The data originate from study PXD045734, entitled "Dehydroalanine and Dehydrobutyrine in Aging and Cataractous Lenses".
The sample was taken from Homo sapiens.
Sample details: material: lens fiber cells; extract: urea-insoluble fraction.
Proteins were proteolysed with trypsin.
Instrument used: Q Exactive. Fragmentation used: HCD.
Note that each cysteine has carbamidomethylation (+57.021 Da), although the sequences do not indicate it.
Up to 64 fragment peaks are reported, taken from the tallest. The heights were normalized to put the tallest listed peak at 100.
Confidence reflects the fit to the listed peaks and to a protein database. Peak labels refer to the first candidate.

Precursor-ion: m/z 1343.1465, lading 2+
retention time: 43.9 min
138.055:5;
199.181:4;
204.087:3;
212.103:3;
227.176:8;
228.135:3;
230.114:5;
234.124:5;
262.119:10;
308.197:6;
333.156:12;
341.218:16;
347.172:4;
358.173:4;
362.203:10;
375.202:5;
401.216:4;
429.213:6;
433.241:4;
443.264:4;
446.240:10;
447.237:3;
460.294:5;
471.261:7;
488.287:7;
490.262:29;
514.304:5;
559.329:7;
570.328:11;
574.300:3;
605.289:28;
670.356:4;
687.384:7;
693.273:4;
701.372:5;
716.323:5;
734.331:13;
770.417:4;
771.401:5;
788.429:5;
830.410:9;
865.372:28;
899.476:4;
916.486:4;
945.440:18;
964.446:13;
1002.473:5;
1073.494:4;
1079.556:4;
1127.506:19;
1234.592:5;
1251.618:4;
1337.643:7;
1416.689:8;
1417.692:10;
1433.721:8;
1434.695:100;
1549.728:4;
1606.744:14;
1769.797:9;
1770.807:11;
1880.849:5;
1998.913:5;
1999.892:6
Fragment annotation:
m/z 362.203: y3 +SQK
m/z 433.241: y4 +A
m/z 490.262: y5 +G
m/z 605.289: y6 +N[Deamidated]
m/z 734.331: y7 +E
m/z 865.372: y8 +M
m/z 964.446: y9 +V
m/z 1127.506: y10 +Y
m/z 1337.643: y12 +PI
m/z 1434.695: y13 +P
m/z 1549.728: y14 +D
m/z 1606.744: y15 +G
m/z 1769.797: y16 +Y
m/z 1998.913: y18 +TQ
m/z 227.176: b2 +LL
m/z 341.218: b3 +N
m/z 488.287: b4 +F
m/z 559.329: b5 +A
m/z 687.384: b6 +Q
m/z 788.429: b7 +T
m/z 916.486: b8 +Q
m/z 1079.556: b9 +Y
m/z 716.323: y7-H2O
m/z 1416.689: y13-H2O
m/z 1880.849: y17-NH3
m/z 471.261: b4-NH3
m/z 670.356: b6-NH3
m/z 770.417: b7-H2O
m/z 771.401: b7-NH3
m/z 199.181: a2
m/z 460.294: a4
m/z 212.103: int(QT-H2O)
m/z 228.135: int(LN)
m/z 230.114: int(QT)
m/z 234.124: int(NF-CO)
m/z 262.119: int(NF)
m/z 308.197: int(PPI)
m/z 333.156: int(NFA)
m/z 347.172: int(FAQ)
m/z 358.173: int(QTQ)
m/z 375.202: int(LNF)
m/z 446.240: int(LNFA)
m/z 570.328: int(PPIYV)
m/z 701.372: int(PPIYVM)
m/z 1417.692: y13-H2O 13C
m/z 1770.807: y16 13C
Peptide matches:
1. LLNFAQTQYGDPPIYVMEN[Deamidated]GASQK	0.99
Modified residues: deamidation on N19; Calculated monoisotopic mass: 2684.2792 Da; Error: -0.3 ppm; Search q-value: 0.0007; From protein: Lactase-like protein (LCTL, Q6UWM7); Position in protein: 394-417; Protein's organism: Homo sapiens; Neutral mass: 2684.278 Da; Residues the ladder does not order: P13-I14, S22-K24